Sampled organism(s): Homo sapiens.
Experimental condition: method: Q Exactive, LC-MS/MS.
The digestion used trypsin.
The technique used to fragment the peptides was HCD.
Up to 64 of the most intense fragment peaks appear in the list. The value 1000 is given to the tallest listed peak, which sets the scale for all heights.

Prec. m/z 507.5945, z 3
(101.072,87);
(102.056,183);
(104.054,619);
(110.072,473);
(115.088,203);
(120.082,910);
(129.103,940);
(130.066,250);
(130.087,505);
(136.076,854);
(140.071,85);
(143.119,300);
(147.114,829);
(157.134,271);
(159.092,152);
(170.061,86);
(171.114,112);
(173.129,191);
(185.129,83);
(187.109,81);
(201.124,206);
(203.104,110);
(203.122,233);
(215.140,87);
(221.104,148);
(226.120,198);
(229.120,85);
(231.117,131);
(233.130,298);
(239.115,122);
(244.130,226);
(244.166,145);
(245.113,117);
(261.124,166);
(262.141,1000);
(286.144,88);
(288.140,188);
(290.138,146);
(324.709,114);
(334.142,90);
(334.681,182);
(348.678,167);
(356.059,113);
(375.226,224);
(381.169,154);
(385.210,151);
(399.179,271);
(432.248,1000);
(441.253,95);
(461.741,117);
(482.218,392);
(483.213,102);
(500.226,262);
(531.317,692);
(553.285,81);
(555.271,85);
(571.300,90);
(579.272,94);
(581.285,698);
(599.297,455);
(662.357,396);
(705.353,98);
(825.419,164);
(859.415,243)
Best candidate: NFHTVPYMVGIN[+0.9840]K [99%]
PTMs: deamidation on N12
Source protein: Liver carboxylesterase 1 (CES1, P23141)
Protein positions: 340-352
Observed mass: 1519.762 Da
Stretches of unproven order: N1-H3
Peaks accounted for: imm. M 104.05; imm. H 110.07; imm. F 120.08; y1-H2O 129.10; y1-NH3 130.09; imm. Y 136.08; internal GI-CO 143.12; y1 147.11; internal GI 171.11; internal TV-CO 173.13; internal TV 201.12; internal MV-CO 203.12; internal HT-H2O 221.10; internal IN[+0.9840] 229.12; internal MV 231.12; internal PY-CO 233.13; internal HT 239.12; y2-H2O 244.13; y2-NH3 245.11; internal PY 261.12; y2 262.14; internal MVG 288.14; b6++ 348.68; y3 375.23; b3-H2O 381.17; internal VGIN[+0.9840] 385.21; b3 399.18; y4 432.25; y8++ 461.74; b4-H2O 482.22; b4 500.23; y5 531.32; y10-NH3++ 553.29; a5 571.30; b5-H2O 581.29; b5 599.30; y6 662.36; y7 825.42; b7 859.42